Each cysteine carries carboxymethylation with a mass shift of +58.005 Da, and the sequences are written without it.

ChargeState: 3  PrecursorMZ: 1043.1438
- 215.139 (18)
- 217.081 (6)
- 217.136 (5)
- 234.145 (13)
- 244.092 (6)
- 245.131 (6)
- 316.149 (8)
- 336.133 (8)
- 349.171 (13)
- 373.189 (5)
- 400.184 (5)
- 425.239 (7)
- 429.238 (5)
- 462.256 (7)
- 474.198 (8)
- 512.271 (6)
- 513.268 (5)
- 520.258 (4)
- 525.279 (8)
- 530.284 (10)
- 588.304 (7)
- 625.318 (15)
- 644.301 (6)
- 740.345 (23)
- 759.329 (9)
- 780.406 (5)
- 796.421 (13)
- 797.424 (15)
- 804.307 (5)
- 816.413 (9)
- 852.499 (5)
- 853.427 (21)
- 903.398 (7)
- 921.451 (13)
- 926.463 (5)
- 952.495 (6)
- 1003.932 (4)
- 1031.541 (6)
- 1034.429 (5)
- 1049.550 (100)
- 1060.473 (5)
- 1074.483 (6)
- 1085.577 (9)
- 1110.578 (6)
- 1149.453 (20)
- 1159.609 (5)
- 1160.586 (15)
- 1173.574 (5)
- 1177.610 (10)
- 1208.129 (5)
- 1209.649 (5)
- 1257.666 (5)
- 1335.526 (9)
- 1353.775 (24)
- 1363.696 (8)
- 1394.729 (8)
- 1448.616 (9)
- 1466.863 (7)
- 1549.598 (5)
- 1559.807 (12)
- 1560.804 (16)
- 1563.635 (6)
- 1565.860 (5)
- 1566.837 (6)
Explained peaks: y2 at 234.145 | y3 at 349.171 | y4 at 462.256 | y5 at 625.318 | y6 at 740.345 | y7 at 853.427 | y8 at 952.495 | y9 at 1049.550 | y9^2 at 525.279 | y10 at 1177.610 | y11 at 1363.696 | b2 at 215.139 | b4 at 429.238 | b5 at 530.284 | b12 at 1173.574 | y9-H2O at 1031.541 | y10-H2O at 1159.609 | y10-NH3 at 1160.586 | b5-H2O at 512.271 | int DT at 217.081 | int GDA at 244.092 | int VDT at 316.149 | int AVDN at 400.184 | int PVID at 425.239 | int PGFGD at 474.198 | int PVIDY at 588.304
Ranking:
- TIVDTPGFGDAVDNSNCWQPVIDYIDSK | firm, 99%
PTMs: only the fixed ones; Precursor mass error: -1.0 ppm; Matched intensity: 53%; Backbone bonds with an ion: 14 of 27; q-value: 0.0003; Order taken from the database: T1-I2, V3-D4, P6-V12, D13-C17, S27-K28

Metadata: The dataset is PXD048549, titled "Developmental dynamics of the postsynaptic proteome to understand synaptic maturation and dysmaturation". The study covers Callithrix jacchus and Mus musculus. Sample details: health: normal; time: adult; extract: postsynaptic density fraction. Proteins were digested with trypsin. Instrument and fragmentation method: Q Exactive HF-X, HCD.